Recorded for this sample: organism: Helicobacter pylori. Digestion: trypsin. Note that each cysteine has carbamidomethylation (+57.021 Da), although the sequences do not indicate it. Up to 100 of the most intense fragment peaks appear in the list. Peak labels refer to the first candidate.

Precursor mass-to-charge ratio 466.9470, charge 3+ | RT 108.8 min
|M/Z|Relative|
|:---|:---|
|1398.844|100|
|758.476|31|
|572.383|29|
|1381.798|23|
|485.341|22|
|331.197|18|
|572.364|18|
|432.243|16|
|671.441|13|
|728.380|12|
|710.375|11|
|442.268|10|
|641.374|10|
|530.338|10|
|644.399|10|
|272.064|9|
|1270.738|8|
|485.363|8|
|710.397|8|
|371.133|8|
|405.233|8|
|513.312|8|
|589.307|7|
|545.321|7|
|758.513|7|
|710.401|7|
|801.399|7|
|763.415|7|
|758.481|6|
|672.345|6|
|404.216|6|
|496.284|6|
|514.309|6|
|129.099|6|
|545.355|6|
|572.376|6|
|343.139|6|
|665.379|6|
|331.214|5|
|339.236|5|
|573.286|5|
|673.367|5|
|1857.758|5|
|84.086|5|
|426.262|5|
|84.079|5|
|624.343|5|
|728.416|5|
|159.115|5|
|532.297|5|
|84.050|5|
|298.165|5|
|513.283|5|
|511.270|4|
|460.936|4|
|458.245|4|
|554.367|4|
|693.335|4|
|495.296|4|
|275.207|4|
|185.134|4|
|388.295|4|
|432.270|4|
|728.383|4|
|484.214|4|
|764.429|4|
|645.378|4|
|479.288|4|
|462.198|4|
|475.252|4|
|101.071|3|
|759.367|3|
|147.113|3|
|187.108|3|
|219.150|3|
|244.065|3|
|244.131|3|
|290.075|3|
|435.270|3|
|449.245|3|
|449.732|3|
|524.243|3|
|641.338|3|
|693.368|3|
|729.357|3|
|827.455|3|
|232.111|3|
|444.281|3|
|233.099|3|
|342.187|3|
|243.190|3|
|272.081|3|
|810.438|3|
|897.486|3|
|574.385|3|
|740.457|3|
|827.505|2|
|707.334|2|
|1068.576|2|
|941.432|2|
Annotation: 84.08 -> imm K-NH3, 101.07 -> imm Q, 129.10 -> y(1)-H2O, 147.11 -> y(1), 275.21 -> y(2), 339.24 -> int(PLK), 388.30 -> y(3), 405.23 -> b(8)-H2O++, 435.27 -> y(8)-NH3++, 442.27 -> b(4), 449.25 -> b(9)-NH3++, 460.94 -> prec-H2O+++, 479.29 -> y(9)++, 485.34 -> y(4), 495.30 -> b(5)-H2O, 496.28 -> b(5)-NH3, 513.31 -> b(5), 554.37 -> y(5)-H2O, 572.38 -> y(5), 624.34 -> b(6)-NH3, 641.37 -> b(6), 671.44 -> y(6), 710.38 -> b(7)-H2O, 728.38 -> b(7), 740.46 -> y(7)-H2O, 758.48 -> y(7), 810.44 -> b(8)-NH3, 827.46 -> b(8), 897.49 -> b(9)-NH3, 1068.58 -> y(10)-H2O, 1270.74 -> y(12), 1398.84 -> prec
Candidate: KAIEAQSVSPLKK, probability 99%
Mods: none
Calculated mass: 1397.8242 Da
Matched intensity: 43%
Precursor neutral mass: 1397.819 Da
Residues whose order the peaks leave open: A2-E4